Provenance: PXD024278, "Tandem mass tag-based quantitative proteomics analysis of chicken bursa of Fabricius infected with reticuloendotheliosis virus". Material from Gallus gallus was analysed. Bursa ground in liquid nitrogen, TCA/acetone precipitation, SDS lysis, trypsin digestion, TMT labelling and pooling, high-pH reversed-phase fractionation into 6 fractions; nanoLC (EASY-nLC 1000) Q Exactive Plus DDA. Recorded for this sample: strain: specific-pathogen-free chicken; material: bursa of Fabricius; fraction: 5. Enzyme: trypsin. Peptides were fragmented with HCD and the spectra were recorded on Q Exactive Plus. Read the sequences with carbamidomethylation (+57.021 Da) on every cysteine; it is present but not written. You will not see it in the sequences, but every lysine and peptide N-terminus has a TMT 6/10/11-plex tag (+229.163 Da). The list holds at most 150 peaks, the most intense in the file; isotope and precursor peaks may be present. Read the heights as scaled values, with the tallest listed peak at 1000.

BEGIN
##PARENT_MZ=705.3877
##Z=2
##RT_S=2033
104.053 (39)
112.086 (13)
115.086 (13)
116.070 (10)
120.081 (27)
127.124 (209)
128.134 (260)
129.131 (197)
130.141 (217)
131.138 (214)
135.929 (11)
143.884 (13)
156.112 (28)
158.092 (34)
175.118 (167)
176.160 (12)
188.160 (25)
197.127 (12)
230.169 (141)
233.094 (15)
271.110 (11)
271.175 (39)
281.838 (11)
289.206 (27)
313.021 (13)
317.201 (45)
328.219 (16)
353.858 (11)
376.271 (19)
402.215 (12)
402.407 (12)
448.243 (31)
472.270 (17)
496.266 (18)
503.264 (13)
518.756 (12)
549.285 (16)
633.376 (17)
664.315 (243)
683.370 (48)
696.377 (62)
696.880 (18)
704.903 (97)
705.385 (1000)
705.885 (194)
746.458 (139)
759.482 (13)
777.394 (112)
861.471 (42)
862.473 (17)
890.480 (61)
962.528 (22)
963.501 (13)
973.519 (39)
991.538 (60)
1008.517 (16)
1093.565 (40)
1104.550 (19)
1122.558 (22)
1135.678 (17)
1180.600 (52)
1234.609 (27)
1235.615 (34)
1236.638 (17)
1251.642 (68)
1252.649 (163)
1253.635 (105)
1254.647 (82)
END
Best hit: SMTDILTMLR
Match confidence: 99%
Calculated monoisotopic mass: 1408.7621 Da
Precursor error: -0.9 ppm
Intensity explained: 79%
Backbone bonds with an ion: 9 of 9
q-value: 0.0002
From protein: KIAA1217 (KIAA1217, A0A8V0XQ45)
Location: 799-808
Organism: Gallus gallus
Neutral mass: 1408.761 Da
Residues whose order the peaks leave open: none
Marked peaks:
104.053 M immonium
112.086 R-NH3 immonium
127.124 tag reporter
128.134 tag reporter
129.131 tag reporter
130.141 tag reporter
131.138 tag reporter
158.092 y1-NH3
175.118 y1
230.169 cleaved tag
233.094 internal MT
271.175 y2-NH3
289.206 a1
317.201 b1
328.219 internal ILT
402.215 y3-NH3
448.243 b2
503.264 y4-NH3
549.285 b3
633.376 y5
664.315 b4
696.377 precursor-H2O^2+
696.880 precursor-H2O^2+ iso1
705.385 precursor^2+
705.885 precursor^2+ iso1
746.458 y6
777.394 b5
861.471 y7
862.473 y7 iso1
890.480 b6
962.528 y8
973.519 b7-H2O
991.538 b7
1093.565 y9
1104.550 b8-H2O
1122.558 b8